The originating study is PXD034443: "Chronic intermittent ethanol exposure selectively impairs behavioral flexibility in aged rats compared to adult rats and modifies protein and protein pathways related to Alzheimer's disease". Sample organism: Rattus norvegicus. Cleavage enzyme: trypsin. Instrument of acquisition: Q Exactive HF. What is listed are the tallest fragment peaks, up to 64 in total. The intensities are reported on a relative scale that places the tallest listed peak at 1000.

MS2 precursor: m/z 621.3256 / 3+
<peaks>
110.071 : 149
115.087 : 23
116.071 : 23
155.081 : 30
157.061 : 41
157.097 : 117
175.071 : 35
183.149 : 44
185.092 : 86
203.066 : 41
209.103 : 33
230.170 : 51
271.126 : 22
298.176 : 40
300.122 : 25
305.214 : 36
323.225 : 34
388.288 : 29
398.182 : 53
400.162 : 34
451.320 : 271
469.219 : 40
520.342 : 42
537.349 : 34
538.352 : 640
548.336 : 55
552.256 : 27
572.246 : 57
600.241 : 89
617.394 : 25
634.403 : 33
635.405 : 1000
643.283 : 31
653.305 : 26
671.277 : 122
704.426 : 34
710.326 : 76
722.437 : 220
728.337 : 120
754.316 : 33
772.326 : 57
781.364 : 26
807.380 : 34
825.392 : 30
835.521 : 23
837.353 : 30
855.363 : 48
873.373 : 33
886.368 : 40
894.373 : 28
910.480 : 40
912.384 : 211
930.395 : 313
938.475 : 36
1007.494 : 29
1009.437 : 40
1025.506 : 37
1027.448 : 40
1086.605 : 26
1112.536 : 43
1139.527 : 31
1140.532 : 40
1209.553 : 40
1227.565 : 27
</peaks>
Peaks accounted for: 451.32 is y1 +K[TMTpro], 538.35 is y2 +S, 635.41 is y3 +P, 722.44 is y4 +S, 835.52 is y5 +L, 203.07 is b2 +SD, 300.12 is b3 +P, 600.24 is b5 +YH, 671.28 is b6 +A, 772.33 is b7 +T, 873.37 is b8 +T, 930.40 is b9 +G, 1027.45 is b10 +P, 1140.53 is b11 +L, 1227.57 is b12 +S, 520.34 is y2-H2O, 617.39 is y3-H2O, 704.43 is y4-H2O, 754.32 is b7-H2O, 855.36 is b8-H2O, 912.38 is b9-H2O, 1009.44 is b10-H2O, 1209.55 is b12-H2O, 175.07 is a2, 572.25 is a5, 643.28 is a6, 1112.54 is a11, 155.08 is internal GP, 157.10 is internal SP-CO, 185.09 is internal SP, 209.10 is internal HA, 298.18 is internal PLS, 398.18 is internal PYH, 469.22 is internal PYHA, 110.07 is imm(H), 305.21 is intact tag
Suggested sequence: SDPYHATTGPLSPSK[TMTpro] [99%]
Mods: a TMTpro tag on K15
Molecular formula: C76[13C]7H129N19[15N]2O27
Calculated monoisotopic mass: 1860.9542 Da
Explained intensity: 80%
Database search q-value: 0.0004
Protein match: Gap junction alpha-1 protein (Gja1, P08050)
Species: Rattus norvegicus
Residues whose order the peaks leave open: S1-D2, Y4-H5